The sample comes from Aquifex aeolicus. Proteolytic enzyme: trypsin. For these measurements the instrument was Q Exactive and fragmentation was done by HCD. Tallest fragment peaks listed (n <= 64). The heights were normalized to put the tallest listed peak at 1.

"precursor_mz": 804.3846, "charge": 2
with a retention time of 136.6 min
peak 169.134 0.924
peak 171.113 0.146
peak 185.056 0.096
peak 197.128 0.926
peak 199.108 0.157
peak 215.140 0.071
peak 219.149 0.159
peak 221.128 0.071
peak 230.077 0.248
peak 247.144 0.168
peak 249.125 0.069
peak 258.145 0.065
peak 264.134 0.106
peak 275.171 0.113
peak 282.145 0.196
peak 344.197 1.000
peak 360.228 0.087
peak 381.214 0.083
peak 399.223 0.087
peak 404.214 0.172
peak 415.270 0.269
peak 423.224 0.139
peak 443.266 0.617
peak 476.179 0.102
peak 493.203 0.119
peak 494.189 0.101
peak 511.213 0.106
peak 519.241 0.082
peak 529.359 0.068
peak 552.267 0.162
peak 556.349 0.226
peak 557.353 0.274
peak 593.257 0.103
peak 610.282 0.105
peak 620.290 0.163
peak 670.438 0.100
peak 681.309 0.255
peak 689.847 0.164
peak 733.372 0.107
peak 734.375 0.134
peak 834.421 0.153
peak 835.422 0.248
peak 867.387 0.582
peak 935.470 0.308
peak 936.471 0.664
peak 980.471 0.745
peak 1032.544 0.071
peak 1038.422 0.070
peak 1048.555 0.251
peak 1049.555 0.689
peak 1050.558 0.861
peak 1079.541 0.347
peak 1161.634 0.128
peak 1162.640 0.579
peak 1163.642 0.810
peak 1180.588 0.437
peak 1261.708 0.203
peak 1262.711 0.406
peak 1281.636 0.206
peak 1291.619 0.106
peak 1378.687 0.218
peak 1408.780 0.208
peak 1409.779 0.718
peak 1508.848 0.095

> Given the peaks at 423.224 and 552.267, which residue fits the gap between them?
The residue matching the gap of 129.043 is glutamate (E), residue mass 129.043.

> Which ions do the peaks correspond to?
423.224 y(3)+ +FEK
552.267 y(4)+ +E
681.309 y(5)+ +E
867.387 y(6)+ +W
980.471 y(7)+ +L
1079.541 y(8)+ +V
1180.588 y(9)+ +T
1281.636 y(10)+ +T
1378.687 y(11)+ +P
689.847 y(11)++
230.077 b(2)+ +DN
258.145 y(2)-H2O+
511.213 b(5)-H2O+
610.282 b(6)-H2O+
399.223 internal PTTV

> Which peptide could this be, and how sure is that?
1. DNPTTVLWEEFEK - 99%

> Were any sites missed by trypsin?
Missed sites: 0.

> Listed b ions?
b2.

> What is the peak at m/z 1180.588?
m/z 1180.588 is y(9)+: the last 9 residues (TVLWEEFEK), charge 1+.